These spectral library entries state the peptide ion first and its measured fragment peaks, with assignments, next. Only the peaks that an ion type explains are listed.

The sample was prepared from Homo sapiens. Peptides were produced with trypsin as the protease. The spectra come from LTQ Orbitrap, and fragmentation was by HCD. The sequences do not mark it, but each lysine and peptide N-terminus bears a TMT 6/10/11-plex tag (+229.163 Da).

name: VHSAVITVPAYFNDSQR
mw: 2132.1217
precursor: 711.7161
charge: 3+
peak_mz: [110.071, 120.081, 136.076, 141.102, 158.093, 169.097, 175.119, 197.129, 230.170, 233.653, 268.164, 277.169, 303.682, 312.687, 329.239, 332.161, 362.221, 390.210, 460.282, 466.300, 553.330, 596.373, 619.281, 624.367, 695.441, 723.436, 766.349, 836.519, 919.557, 929.412, 1000.450, 1080.477, 1097.501]
intensity: [170, 129, 282, 249, 101, 323, 258, 89, 816, 158, 341, 487, 607, 1000, 140, 100, 539, 350, 434, 224, 200, 81, 126, 628, 78, 511, 152, 104, 166, 260, 167, 89, 843]
annotation: ["imm H", "imm F", "imm Y", "PA-28 internal", "y(1)-17", "PA internal", "y(1)", "VP internal", "intact tag", "b(2)^2", "b(3)-18^2", "b(3)^2", "b(4)-18^2", "b(4)^2", "b(1)", "PAY internal", "b(5)^2", "y(3)", "b(7)-18^2", "b(2)", "b(3)", "a(4)", "y(5)", "b(4)", "a(5)", "b(5)", "y(6)", "b(6)", "b(7)-18", "y(7)", "y(8)", "y(9)-17", "y(9)"]
Probability: 99%